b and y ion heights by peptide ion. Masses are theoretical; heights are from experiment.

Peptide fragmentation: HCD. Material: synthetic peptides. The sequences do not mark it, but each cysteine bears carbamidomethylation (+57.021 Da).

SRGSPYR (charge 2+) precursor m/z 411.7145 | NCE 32
175.119 : 52 [y1]
243.127 : 5 [b5^2+]
244.140 : 2 [b2]
368.198 : 2 [y6^2+]
388.194 : 13 [b4]
435.235 : 100 [y3]
522.267 : 3 [y4]
579.289 : 29 [y5]
648.310 : 11 [b6]

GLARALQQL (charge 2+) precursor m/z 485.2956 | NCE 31
132.102 : 26 [y1]
171.113 : 15 [b2]
242.150 : 38 [b3]
260.160 : 8 [y2]
291.690 : 5 [b6^2+]
355.719 : 6 [b7^2+]
398.251 : 12 [b4]
419.748 : 4 [b8^2+]
469.288 : 15 [b5]
572.340 : 3 [y5]
582.372 : 67 [b6]
710.431 : 100 [b7]
728.441 : 5 [y6]
799.478 : 15 [y7]
838.489 : 24 [b8]

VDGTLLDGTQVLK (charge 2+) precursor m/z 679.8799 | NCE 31
147.113 : 12 [y1]
215.103 : 29 [b2]
260.197 : 14 [y2]
272.124 : 15 [b3]
359.265 : 9 [y3]
373.172 : 14 [b4]
486.256 : 6 [b5]
487.324 : 6 [y4]
493.798 : 1 [y9^2+]
588.372 : 5 [y5]
599.340 : 2 [b6]
645.393 : 46 [y6]
714.367 : 1 [b7]
760.420 : 84 [y7]
873.504 : 100 [y8]
986.588 : 46 [y9]
1000.495 : 2 [b10]
1087.636 : 7 [y10]
1144.657 : 23 [y11]
1259.684 : 16 [y12]

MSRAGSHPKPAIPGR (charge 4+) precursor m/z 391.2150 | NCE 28
165.100 : 23 [y3^2+]
175.119 : 13 [y1]
221.642 : 1 [y4^2+]
232.140 : 11 [y2]
295.639 : 1 [b6^2+]
305.687 : 2 [y6^2+]
329.193 : 100 [y3]
350.515 : 1 [b10^3+]
364.169 : 13 [b7^2+]
374.194 : 3 [b11^3+]
375.181 : 1 [b3]
396.560 : 4 [y12^3+]
411.889 : 1 [b12^3+]
412.695 : 1 [b8^2+]
418.261 : 1 [y8^2+]
442.277 : 2 [y4]
448.593 : 1 [y13^3+]
476.743 : 9 [b9^2+]
477.604 : 3 [y14^3+]
503.239 : 1 [b5]
513.314 : 1 [y5]
525.269 : 2 [b10^2+]
560.788 : 38 [b11^2+]
590.271 : 7 [b6]
610.367 : 7 [y6]
617.330 : 9 [b12^2+]
727.330 : 17 [b7]
824.383 : 1 [b8]
952.478 : 1 [b9]

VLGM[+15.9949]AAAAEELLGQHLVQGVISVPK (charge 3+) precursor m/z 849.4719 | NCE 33
147.113 : 13 [y1]
213.160 : 5 [b2]
244.166 : 100 [y2]
343.234 : 7 [y3]
430.266 : 13 [y4]
488.254 : 6 [b5]
543.350 : 6 [y5]
559.291 : 8 [b6]
681.399 : 6 [y13^2+]
699.440 : 5 [y7]
737.941 : 5 [y14^2+]
827.499 : 10 [y8]
859.004 : 11 [y16^2+]
923.525 : 11 [y17^2+]
926.567 : 11 [y9]
959.044 : 28 [y18^2+]
994.562 : 22 [y19^2+]
1030.081 : 22 [y20^2+]
1039.651 : 8 [y10]
1176.710 : 5 [y11]
1361.790 : 13 [y13]

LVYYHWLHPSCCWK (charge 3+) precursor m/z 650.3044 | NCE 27
147.113 : 8 [y1]
213.160 : 18 [b2]
376.223 : 3 [b3]
419.173 : 19 [y6^2+]
487.702 : 3 [y7^2+]
556.787 : 2 [b8^2+]
637.284 : 6 [y9^2+]
705.813 : 26 [y10^2+]
787.345 : 21 [y11^2+]
837.338 : 42 [y6]
862.425 : 2 [b6]
868.877 : 100 [y12^2+]
918.411 : 12 [y13^2+]
974.397 : 11 [y7]
975.509 : 2 [b7]
1273.561 : 6 [y9]

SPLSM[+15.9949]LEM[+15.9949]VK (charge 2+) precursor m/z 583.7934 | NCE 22
147.113 : 28 [y1]
185.092 : 44 [b2]
246.181 : 13 [y2]
298.176 : 53 [b3]
385.208 : 21 [b4]
391.693 : 3 [y6^2+]
393.217 : 20 [y3]
435.209 : 3 [y7^2+]
491.751 : 52 [y8^2+]
522.259 : 29 [y4]
532.244 : 14 [b5]
540.277 : 96 [y9^2+]
635.343 : 26 [y5]
645.328 : 17 [b6]
774.370 : 12 [b7]
782.379 : 30 [y6]
869.411 : 100 [y7]
921.406 : 11 [b8]
982.495 : 41 [y8]
1020.474 : 16 [b9]

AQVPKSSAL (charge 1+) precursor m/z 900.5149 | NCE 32
200.103 : 20 [b2]
299.171 : 7 [b3]
377.203 : 4 [y4]
505.298 : 5 [y5]
602.351 : 100 [y6]
611.351 : 7 [b6]
698.383 : 4 [b7]
701.419 : 9 [y7]
769.420 : 5 [b8]

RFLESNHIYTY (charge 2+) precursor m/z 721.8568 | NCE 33
182.081 : 8 [y1]
283.129 : 12 [y2]
442.722 : 100 [b7^2+]
446.192 : 3 [y3]
499.264 : 20 [b8^2+]
546.303 : 5 [b4]
580.796 : 10 [b9^2+]
633.336 : 3 [b5]
747.378 : 80 [b6]
884.437 : 54 [b7]
997.521 : 10 [b8]

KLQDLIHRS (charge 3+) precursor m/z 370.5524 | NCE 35
106.050 : 9 [y1]
200.109 : 20 [y3^2+]
242.186 : 6 [b2]
243.140 : 1 [b4^2+]
256.651 : 7 [y4^2+]
262.151 : 16 [y2]
313.193 : 5 [y5^2+]
370.245 : 11 [b3]
370.706 : 2 [y6^2+]
399.210 : 100 [y3]
424.753 : 4 [b7^2+]
434.735 : 3 [y7^2+]
485.272 : 20 [b4]
491.277 : 5 [y8^2+]
512.294 : 34 [y4]
598.356 : 7 [b5]
625.378 : 11 [y5]
740.405 : 18 [y6]
868.464 : 4 [y7]